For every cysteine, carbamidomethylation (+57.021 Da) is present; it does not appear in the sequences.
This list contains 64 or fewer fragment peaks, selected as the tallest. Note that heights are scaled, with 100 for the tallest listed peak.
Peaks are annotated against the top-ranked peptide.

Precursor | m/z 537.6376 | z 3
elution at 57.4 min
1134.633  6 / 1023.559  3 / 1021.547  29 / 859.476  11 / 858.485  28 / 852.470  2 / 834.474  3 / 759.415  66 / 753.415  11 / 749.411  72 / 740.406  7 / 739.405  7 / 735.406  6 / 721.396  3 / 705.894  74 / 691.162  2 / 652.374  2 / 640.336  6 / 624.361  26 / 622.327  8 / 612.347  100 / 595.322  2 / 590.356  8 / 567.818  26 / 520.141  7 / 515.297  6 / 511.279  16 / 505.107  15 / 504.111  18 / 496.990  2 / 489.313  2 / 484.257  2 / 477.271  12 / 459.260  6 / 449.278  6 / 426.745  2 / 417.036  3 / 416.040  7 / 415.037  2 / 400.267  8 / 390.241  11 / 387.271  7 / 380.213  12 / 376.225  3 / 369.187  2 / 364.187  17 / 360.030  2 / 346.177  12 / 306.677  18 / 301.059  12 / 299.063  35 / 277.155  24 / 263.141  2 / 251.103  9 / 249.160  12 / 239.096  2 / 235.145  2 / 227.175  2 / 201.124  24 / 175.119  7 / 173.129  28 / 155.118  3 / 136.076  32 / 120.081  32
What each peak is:
- immonium F, 120.081
- immonium Y, 136.076
- a2, 173.129
- b2, 201.124
- int LI, 227.175
- int YV-CO, 235.145
- int YL-CO, 249.160
- int SY, 251.103
- int YV, 263.141
- int YL, 277.155
- y5^2, 306.677
- b3-H2O, 346.177
- b3, 364.187
- int PDR, 369.187
- int IYV, 376.225
- y6^2, 380.213
- int YLI, 390.241
- y3, 400.267
- a4, 449.278
- b4-H2O, 459.260
- b4, 477.271
- y8^2, 511.279
- y4, 515.297
- y9^2, 567.818
- b5, 590.356
- y5-NH3, 595.322
- y5, 612.347
- y10^2, 624.361
- y11^2, 705.894
- b6-H2O, 735.406
- y12-H2O^2, 740.406
- y12^2, 749.411
- b6, 753.415
- y6, 759.415
- b7-H2O, 834.474
- y7, 858.485
- y8, 1021.547
- y9, 1134.633
Likeliest peptide: LSYLIYVFPDRPK (prob. 0.99)
PTMs: none
Calculated monoisotopic mass: 1609.8868 Da
Share of listed intensity explained: 82%
From protein: Signal transducer and activator of transcription 5A (STAT5A, P42229)
Precursor neutral mass: 1609.891 Da
Residues the ladder does not order: R11-K13

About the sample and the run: The sample material stems from Homo sapiens. The data were collected using HCD fragmentation.